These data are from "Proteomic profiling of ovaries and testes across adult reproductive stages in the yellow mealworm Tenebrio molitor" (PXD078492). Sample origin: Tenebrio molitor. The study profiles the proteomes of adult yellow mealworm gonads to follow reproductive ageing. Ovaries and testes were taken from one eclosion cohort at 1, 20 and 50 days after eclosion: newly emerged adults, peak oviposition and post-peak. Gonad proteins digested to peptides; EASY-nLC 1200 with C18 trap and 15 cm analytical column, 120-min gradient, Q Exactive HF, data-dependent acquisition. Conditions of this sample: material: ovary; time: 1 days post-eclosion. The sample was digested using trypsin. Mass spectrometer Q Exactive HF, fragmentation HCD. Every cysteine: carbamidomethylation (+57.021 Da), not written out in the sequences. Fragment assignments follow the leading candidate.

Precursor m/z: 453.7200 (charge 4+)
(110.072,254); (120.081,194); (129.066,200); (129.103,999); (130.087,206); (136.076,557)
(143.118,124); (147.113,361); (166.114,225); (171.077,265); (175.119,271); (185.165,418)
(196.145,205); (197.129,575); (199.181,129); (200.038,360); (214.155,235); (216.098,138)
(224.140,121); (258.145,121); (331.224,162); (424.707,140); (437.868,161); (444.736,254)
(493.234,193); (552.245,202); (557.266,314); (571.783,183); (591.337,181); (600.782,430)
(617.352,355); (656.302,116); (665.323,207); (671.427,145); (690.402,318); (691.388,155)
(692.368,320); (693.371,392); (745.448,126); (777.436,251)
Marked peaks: 175.119 (y1 +R), 331.224 (y2 +R), 166.114 (y2^2), 424.707 (y6^2), 493.234 (y7^2 +H), 557.266 (y9^2 +GA), 600.782 (y10^2 +S), 656.302 (y11-17^2), 224.140 (b2-18), 214.155 (a2), 216.098 (internal SGA), 110.072 (imm H)
Top hit: QINQQSGAHCELDRR
P(correct): 0.90
PTMs: only the fixed ones
Precursor mass error: +0.9 ppm
Share of listed intensity explained: 25%
Observed mass: 1810.851 Da